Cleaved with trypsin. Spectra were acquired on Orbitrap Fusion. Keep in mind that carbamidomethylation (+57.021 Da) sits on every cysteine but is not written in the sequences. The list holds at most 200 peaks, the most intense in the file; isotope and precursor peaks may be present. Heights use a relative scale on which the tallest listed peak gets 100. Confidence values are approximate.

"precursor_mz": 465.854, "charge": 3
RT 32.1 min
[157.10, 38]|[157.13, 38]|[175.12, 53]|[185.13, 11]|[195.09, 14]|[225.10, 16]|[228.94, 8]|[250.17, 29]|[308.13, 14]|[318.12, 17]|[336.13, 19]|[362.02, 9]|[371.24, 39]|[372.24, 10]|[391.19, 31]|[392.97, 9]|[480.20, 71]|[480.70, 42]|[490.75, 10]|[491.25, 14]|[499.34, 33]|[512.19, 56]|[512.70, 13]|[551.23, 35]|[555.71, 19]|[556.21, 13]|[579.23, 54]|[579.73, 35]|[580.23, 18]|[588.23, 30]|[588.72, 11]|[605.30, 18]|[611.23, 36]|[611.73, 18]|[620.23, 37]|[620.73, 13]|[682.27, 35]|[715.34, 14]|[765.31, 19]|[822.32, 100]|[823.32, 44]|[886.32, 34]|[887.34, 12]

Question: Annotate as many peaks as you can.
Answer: 157.10 is b2, 175.12 is y1, 391.19 is y3, 480.20 is y8-CH4SO 2+, 480.70 is y8-CH4SO 2+ isotope, 512.19 is y8 2+, 512.70 is y8 2+ isotope, 551.23 is y4, 555.71 is y9 2+, 556.21 is y9 2+ isotope, 588.23 is y10-CH4SO 2+, 611.23 is b11 2+, 611.73 is b11 2+ isotope, 620.23 is y10 2+, 620.73 is y10 2+ isotope, 682.27 is y5, 765.31 is y6-CH4SO, 822.32 is y7-CH4SO, 823.32 is y7-CH4SO isotope, 886.32 is y7

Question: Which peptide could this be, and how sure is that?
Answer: GVESHGM[Oxidation]MCSER (prob. 0.98)

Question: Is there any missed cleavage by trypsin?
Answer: None were missed.

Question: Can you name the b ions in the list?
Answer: b2 and b11.

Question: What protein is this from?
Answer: Phenylalanine--tRNA ligase beta subunit (pheT, Q5LMS3, Ruegeria pomeroyi), residues 112 to 123.

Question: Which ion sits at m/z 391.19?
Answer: The m/z 391.19 peak is y3, meaning the last 3 residues (SER), charge 1+.